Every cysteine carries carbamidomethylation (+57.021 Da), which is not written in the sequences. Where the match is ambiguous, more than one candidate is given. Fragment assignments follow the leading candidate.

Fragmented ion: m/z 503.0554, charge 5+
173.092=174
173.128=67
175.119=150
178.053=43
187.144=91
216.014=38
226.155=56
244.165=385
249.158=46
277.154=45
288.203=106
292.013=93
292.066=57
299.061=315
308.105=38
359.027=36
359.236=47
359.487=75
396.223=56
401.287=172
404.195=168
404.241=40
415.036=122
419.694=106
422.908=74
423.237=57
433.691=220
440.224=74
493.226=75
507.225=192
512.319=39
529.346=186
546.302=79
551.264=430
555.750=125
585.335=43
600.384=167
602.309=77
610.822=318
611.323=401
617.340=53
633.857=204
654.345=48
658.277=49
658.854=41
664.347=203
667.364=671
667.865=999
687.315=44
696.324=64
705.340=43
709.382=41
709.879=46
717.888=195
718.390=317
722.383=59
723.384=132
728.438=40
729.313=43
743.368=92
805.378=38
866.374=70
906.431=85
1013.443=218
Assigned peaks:
y2-H2O	226.155
y2	244.165
y3	404.195
b8++	433.691
b9++	507.225
y4	551.264
b10++	555.750
b6	658.277
y5	664.347
b13-H2O++	687.315
b13++	696.324
b7	729.313
b8	866.374
b9	1013.443
Best match: GNQDKDAHFPPPSKQSLLFCPK
ID confidence: very likely, 90%
Close rivals: none close
Elemental formula: C112H171N31O33S
Error: +1.2 ppm
Intensity explained: 26%
Bonds covered: 10 of 21
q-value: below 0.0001
Source protein: OCIA domain-containing protein 2 (OCIAD2, Q56VL3)
Location: 8-29
Probably co-isolated: ATIERDGYAQILR, charge 3, m/z 502.61; its peaks: b2 173.092, y1 175.119, y2 288.203, y3 401.287, y4 529.346, y5 600.384, b7 743.368, b8 906.431

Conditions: Organisms in this study: Homo sapiens and Mus musculus. Proteolysis was carried out with trypsin. Acquisition was done on Q Exactive.